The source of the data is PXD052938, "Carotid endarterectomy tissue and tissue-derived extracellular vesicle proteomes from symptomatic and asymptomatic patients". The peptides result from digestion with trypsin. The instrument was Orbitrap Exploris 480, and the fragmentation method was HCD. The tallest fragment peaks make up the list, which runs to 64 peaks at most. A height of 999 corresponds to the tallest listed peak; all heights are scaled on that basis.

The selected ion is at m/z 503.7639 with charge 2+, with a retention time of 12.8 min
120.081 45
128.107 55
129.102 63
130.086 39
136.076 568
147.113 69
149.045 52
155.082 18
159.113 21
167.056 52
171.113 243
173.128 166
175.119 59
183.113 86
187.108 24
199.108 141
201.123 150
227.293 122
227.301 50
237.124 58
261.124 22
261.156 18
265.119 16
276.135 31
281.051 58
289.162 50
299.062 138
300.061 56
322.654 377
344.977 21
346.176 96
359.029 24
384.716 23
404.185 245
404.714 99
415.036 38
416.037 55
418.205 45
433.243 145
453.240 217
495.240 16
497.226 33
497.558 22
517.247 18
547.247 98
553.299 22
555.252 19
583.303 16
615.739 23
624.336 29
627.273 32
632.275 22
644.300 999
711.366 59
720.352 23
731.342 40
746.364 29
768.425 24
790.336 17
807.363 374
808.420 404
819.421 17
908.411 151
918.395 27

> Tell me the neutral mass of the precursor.
1005.513 Da, where the mass equals 2 times (m/z − 1.00728).

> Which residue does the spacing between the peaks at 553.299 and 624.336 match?
With a residue mass of 71.037, alanine (A) matches the gap of 71.037.

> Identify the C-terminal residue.
K, that is, lysine.

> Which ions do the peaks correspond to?
147.113: y1 +K | 553.299: y5 | 624.336: y6 +A | 711.366: y7 +S | 808.420: y8 +P | 404.714: y8 2+ | 453.240: y9 2+ +P | 199.108: b2 +TP | 129.102: y1-H2O | 130.086: y1-NH3 | 171.113: a2 | 136.076: immonium Y

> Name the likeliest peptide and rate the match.
#1 TPPSAYGSVK, very strong

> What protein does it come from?
Annexin A2 (ANXA2, P07355), residues 19 to 28 (not unique: other genes encoding it, 1).